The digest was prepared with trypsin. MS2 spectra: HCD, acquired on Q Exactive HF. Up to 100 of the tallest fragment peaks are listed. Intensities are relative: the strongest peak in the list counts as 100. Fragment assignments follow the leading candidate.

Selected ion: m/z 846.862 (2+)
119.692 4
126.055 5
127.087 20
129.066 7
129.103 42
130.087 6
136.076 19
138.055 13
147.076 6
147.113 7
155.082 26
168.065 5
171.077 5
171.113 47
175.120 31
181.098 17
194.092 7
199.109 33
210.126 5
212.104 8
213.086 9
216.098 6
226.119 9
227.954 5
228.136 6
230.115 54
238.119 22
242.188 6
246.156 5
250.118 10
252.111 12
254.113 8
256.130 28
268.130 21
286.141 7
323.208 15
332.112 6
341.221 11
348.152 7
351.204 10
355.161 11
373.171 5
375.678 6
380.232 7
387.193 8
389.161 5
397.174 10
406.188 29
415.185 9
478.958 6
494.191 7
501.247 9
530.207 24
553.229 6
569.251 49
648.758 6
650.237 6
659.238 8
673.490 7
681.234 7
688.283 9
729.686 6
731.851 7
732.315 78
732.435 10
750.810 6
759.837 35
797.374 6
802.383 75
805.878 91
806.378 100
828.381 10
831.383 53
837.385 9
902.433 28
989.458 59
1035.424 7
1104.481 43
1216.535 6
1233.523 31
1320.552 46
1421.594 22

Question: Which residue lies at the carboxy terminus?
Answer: Arginine [R].

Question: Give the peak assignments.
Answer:
imm. Y 136.076
a_2 147.076
y_1 175.120
y_2 246.156
b_3-H2O 254.113
internal-SPT-H2O 268.130
internal-SPT 286.141
internal-SED 332.112
b_4-H2O 355.161
b_4 373.171
y_3-NH3 389.161
y_3 406.188
internal-PTSE 415.185
internal-PTSED 530.207
y_4 569.251
y_5 732.315
y_13²⁺ 759.837
y_6 831.383
y_8 989.458
y_9 1104.481
y_10 1233.523
y_11 1320.552
y_12 1421.594

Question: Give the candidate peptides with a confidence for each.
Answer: SSPTSEDSAVYYC(cam)AR
Match confidence: confident